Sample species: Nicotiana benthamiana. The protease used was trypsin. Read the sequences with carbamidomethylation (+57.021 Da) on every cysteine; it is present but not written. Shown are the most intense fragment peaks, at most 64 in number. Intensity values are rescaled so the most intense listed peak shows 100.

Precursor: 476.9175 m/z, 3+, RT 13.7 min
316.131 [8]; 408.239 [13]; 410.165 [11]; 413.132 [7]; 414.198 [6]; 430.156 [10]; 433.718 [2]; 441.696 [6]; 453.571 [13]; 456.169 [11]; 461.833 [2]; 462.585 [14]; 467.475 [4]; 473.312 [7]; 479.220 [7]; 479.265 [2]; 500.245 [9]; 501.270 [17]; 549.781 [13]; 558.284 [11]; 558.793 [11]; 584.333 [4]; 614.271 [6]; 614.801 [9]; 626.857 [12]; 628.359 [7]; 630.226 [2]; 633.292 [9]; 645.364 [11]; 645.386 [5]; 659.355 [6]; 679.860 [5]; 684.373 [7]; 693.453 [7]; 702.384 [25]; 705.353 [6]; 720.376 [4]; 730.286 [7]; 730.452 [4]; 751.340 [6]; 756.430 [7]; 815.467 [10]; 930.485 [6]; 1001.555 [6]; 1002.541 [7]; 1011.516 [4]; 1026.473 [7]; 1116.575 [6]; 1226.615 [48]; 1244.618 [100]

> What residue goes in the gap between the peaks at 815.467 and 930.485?
The gap amounts to 115.018; the matching residue is aspartate (D) at residue mass 115.027.

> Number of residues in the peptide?
14 amino acid residues.

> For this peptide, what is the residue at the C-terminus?
Lysine [K].

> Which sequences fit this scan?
{"ALENADLGGDRLGK": "99%"}

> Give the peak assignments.
408.24 is y8++, 414.20 is internal-NADL, 430.16 is internal-ENAD, 473.31 is y4, 501.27 is y10++, 549.78 is y11-NH3++, 558.28 is y11++, 614.27 is b6, 645.36 is y6, 684.37 is y7-H2O, 702.38 is y7, 815.47 is y8, 930.49 is y9, 1226.62 is y12-H2O, 1244.62 is y12

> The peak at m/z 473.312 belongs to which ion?
m/z 473.312 is y4: the last 4 residues (RLGK), charge 1+.

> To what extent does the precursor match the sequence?
Theoretical m/z 476.9196; mass error -4.3 ppm.